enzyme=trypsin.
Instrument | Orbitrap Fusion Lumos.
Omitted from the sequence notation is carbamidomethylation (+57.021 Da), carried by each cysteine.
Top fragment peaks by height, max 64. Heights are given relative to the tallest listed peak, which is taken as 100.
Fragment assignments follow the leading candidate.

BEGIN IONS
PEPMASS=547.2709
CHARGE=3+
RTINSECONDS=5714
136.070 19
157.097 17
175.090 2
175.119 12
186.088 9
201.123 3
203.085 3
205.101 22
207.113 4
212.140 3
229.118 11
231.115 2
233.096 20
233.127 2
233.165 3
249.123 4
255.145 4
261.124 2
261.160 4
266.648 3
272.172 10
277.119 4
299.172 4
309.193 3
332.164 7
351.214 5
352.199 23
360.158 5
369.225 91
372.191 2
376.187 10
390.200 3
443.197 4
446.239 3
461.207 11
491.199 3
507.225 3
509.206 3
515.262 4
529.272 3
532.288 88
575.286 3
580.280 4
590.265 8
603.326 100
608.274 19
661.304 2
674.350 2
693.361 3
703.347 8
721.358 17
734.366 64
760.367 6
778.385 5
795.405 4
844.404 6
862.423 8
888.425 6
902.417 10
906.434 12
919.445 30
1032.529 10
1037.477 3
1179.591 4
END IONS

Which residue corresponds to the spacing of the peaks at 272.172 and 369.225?
That is a gap of 97.053, so it matches proline (P) (residue mass 97.053).

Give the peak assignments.
175.090 is internal-MA-28, 175.119 is y1, 186.088 is internal-GQ, 201.123 is internal-VE-28, 203.085 is internal-MA, 205.101 is a2, 229.118 is internal-VE, 231.115 is internal-MV, 233.096 is b2, 233.127 is internal-YP-28, 233.165 is internal-FL-28, 249.123 is internal-EF-28, 255.145 is y2-17, 261.124 is internal-YP, 261.160 is internal-FL, 266.648 is y4^2, 272.172 is y2, 277.119 is internal-EF, 299.172 is internal-LGQ, 332.164 is b3, 351.214 is y3-18, 352.199 is y3-17, 360.158 is internal-MVE, 369.225 is y3, 372.191 is internal-EFL-18, 376.187 is internal-VEF, 390.200 is internal-EFL, 443.197 is b4-18, 446.239 is internal-FLGQ, 461.207 is b4, 507.225 is internal-MVEF, 515.262 is y4-17, 532.288 is y4, 580.280 is a5, 590.265 is b5-18, 603.326 is y5, 608.274 is b5, 693.361 is a6, 703.347 is b6-18, 721.358 is b6, 734.366 is y6, 760.367 is b7-18, 778.385 is b7, 862.423 is y7, 888.425 is b8-18, 902.417 is y8-17, 906.434 is b8, 919.445 is y8, 1032.529 is y9, 1037.477 is b9, 1179.591 is y10

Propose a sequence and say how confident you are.
TMVEFLGQMAYPPR
ID confidence: 99%
Could also be: n/a

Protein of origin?
Cytosol aminopeptidase (g.22067, A0A1B6F8M8, Cuerna arida), residues 527 to 540.

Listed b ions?
b2, b3, b4, b5, b6, b7, b8 and b9.

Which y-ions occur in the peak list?
y1, y2, y3, y4, y5, y6, y7, y8, y9 and y10.

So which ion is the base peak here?
The peak at m/z 603.326 belongs to y5, i.e. the last 5 residues (AYPPR), charge 1+.